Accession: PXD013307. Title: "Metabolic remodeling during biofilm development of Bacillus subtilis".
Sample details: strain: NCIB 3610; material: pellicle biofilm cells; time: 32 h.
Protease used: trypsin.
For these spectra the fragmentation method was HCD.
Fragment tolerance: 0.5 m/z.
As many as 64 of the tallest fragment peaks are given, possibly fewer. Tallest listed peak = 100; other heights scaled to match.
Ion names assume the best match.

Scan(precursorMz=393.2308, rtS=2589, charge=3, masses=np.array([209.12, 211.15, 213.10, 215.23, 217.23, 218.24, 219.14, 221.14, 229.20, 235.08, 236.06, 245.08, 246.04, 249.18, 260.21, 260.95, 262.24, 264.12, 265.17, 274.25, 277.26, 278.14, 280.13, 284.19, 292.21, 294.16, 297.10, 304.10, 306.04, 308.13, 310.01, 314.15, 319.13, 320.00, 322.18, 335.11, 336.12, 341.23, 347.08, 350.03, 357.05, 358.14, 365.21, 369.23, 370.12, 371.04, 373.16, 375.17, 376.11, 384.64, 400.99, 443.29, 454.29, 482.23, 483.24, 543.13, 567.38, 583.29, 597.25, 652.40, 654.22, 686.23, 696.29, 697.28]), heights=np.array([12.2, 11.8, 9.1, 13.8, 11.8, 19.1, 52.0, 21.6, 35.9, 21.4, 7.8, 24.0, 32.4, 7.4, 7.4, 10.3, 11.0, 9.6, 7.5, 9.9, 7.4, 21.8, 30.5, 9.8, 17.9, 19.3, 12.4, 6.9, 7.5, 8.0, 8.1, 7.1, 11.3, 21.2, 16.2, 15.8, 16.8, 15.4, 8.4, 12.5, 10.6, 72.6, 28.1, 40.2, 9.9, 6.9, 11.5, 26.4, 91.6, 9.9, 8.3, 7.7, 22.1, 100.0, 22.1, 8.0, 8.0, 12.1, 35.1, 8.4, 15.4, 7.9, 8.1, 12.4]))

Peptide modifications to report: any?
No, nothing to report.

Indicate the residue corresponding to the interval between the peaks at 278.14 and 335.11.
Measured gap 56.97 versus residue mass 57.02: a match to glycine (G).

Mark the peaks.
278.14 = y2 +MK | 335.11 = y3 +G | 482.23 = y4 +F | 597.25 = y5 +D | 696.29 = y6 +V | 369.23 = b3 +RIV | 260.21 = y2-H2O | 341.23 = a3 | 370.12 = b3 isotope | 483.24 = y4 isotope

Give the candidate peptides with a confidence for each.
RIVLVDFGMK [99%]

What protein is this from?
Carbamoyl phosphate synthase pyrimidine-specific small chain (pyrAA, P25993), residues 171 to 180.

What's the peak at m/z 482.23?
You are looking at y4 at m/z 482.23, which corresponds to the last 4 residues (FGMK), charge 1+.

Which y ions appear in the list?
y2, y3, y4, y5 and y6.

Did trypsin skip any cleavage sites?
1 left uncut: after R1.